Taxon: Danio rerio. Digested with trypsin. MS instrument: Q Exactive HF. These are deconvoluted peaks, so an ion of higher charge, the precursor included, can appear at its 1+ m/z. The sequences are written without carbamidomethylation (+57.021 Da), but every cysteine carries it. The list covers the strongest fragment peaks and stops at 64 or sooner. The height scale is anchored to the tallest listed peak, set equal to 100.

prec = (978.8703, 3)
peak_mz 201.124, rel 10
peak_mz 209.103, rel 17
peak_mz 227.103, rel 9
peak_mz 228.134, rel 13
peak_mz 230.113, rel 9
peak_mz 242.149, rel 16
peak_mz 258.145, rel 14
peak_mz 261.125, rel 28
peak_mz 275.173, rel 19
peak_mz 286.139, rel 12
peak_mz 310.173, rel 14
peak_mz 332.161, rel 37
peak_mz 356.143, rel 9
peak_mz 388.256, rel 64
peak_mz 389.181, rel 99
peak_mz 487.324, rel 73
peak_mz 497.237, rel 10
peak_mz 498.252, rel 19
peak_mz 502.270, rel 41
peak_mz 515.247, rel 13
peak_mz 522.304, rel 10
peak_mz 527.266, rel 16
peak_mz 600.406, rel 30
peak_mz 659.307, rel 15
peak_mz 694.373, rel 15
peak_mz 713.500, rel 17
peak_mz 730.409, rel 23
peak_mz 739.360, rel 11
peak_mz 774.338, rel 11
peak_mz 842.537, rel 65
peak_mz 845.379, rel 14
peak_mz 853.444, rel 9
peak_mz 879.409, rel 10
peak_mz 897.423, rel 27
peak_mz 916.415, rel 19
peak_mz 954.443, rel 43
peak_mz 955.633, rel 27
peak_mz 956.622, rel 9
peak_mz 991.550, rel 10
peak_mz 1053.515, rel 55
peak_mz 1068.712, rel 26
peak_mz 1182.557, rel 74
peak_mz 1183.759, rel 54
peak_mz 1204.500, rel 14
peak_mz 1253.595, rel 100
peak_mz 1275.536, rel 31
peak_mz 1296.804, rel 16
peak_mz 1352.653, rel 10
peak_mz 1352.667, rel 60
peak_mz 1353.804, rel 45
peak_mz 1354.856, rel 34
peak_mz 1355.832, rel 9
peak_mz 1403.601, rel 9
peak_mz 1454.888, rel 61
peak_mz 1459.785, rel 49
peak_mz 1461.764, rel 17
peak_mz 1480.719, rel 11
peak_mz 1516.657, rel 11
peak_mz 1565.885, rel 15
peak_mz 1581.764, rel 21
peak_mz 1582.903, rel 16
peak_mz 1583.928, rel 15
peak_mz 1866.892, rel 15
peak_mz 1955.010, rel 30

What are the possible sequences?
AHVTLGCSAGVEAVQTGLDLLEILVLQK
Certainty: confident

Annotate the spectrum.
ion	m/z
b(13)	1253.595
b(12)	1182.557
y(4)	487.324
y(7)	842.537
y(3)	388.256
y(13)	1454.888
b(14)	1352.667
b(11)	1053.515
b(10)	954.443
y(5)	600.406
y(8)	955.633
b(9)	897.423
y(9)	1068.712
b(16)	1581.764
y(2)	275.173
y(6)	713.500
b(2)	209.103
b(11)(2+)	527.266
y(11)	1296.804
internal LQ	242.149
b(19)	1866.892
y(14)-17	1565.885
y(2)-17	258.145
internal VQ	228.134
internal GVE	286.139
b(7)	739.360
b(15)	1480.719
internal VT	201.124
b(5)	522.304
b(9)-18	879.409
internal QT	230.113

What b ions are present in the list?
b2, b5, b7, b9, b10, b11, b12, b13, b14, b15, b16 and b19.